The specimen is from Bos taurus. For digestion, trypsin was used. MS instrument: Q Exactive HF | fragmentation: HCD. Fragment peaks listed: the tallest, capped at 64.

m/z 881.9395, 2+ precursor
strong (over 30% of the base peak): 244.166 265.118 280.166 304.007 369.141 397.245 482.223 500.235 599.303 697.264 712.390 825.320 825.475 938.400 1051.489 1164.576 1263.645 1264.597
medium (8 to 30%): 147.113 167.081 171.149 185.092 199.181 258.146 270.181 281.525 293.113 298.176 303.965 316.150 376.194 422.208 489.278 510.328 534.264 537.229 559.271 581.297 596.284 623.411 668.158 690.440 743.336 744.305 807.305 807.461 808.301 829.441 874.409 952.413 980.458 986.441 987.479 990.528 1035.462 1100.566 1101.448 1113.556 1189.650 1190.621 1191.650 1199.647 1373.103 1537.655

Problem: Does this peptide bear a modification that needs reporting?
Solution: Yes, the peptide carries carbamidomethylation on C11 and oxidation on M13.

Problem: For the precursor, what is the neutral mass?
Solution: Taking the proton mass 1.00728 off the m/z and then multiplying by 2 gives 1761.864 Da.

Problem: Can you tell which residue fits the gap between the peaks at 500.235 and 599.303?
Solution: Gap: 99.068 | Match: valine (V) | Residue mass: 99.068

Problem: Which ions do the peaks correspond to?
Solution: 147.113 = y1; 422.208 = y3; 537.229 = y4; 697.264 = y5; 825.320 = y6; 938.400 = y7; 1051.489 = y8; 1164.576 = y9; 1263.645 = y10; 500.235 = b5; 599.303 = b6; 712.390 = b7; 825.475 = b8; 258.146 = y2-17; 807.305 = y6-18; 808.301 = y6-17; 874.409 = y7-64; 1199.647 = y10-64; 369.141 = b4-18; 482.223 = b5-18; 581.297 = b6-18; 807.461 = b8-18; 167.081 = int(PS-18); 185.092 = int(PS); 280.166 = int(PSI-18); 298.176 = int(PSI); 397.245 = int(PSIV); 510.328 = int(PSIVL); 623.411 = int(PSIVLL)

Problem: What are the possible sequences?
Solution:
* SDPSIVLLLQC(cam)DM(ox)QK, 99%